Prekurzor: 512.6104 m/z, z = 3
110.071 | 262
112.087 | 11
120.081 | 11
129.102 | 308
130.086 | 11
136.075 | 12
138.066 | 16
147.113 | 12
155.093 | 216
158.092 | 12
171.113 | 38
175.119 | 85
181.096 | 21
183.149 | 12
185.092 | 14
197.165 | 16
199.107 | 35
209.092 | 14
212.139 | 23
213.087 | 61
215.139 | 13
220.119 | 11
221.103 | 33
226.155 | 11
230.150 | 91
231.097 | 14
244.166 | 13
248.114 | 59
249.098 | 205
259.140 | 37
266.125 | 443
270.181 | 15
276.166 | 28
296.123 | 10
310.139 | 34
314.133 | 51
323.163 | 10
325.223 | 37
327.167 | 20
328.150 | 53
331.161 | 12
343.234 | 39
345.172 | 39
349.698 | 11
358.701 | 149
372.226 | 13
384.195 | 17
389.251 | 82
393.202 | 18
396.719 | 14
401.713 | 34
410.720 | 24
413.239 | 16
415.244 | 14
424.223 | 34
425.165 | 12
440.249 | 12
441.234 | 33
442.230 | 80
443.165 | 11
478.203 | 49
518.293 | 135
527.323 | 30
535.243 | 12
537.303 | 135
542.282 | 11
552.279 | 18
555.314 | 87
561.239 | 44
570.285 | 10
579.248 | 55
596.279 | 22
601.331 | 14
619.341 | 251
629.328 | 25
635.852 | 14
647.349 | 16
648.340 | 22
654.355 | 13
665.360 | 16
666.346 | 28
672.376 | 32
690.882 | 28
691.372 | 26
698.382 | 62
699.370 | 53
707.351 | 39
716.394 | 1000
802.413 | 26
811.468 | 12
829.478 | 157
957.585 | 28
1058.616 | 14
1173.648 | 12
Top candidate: HQPDTKLPTEITR - 99%
Mods: none
Formula: C66H110N20O22
Error: -0.6 ppm
Matched intensity: 76%
Bonds covered: 11 of 12
Residues the ladder does not order: H1-Q2
Interpreted peaks:
110.071,Imm-H
112.087,Imm-R-NH3
158.092,y1-NH3
171.113,internal PT-CO
175.119,y1
181.096,internal PT-H2O
185.092,internal PD-CO
199.107,internal PT
212.139,internal TK-H2O
213.087,internal PD
215.139,internal IT
230.150,internal TK
231.097,internal TE
248.114,b2-H2O
249.098,b2-NH3
259.140,y2-NH3
266.125,b2
276.166,y2
296.123,internal PDT-H2O
310.139,internal PTE-H2O
314.133,internal PDT
325.223,internal TKL-H2O
328.150,internal PTE
343.234,internal TKL
349.698,y6-H2O^2
358.701,y6^2
372.226,y3-NH3
389.251,y3
401.713,b7-H2O^2
410.720,b7^2
415.244,y7^2
441.234,internal LPTE
442.230,internal PDTK
478.203,b4
518.293,y4
542.282,internal PTEIT
555.314,internal PDTKL
561.239,b5-H2O
579.248,b5
601.331,y5-H2O
619.341,y5
635.852,y11^2
690.882,y12-H2O^2
691.372,y12-NH3^2
698.382,y6-H2O
699.370,y6-NH3
707.351,b6
716.394,y6
802.413,b7-H2O
811.468,y7-H2O
829.478,y7
1058.616,y9
1173.648,y10

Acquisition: Recorded for this sample: run type: standard. Dissociation method: HCD. These are synthetic peptides, not a digest.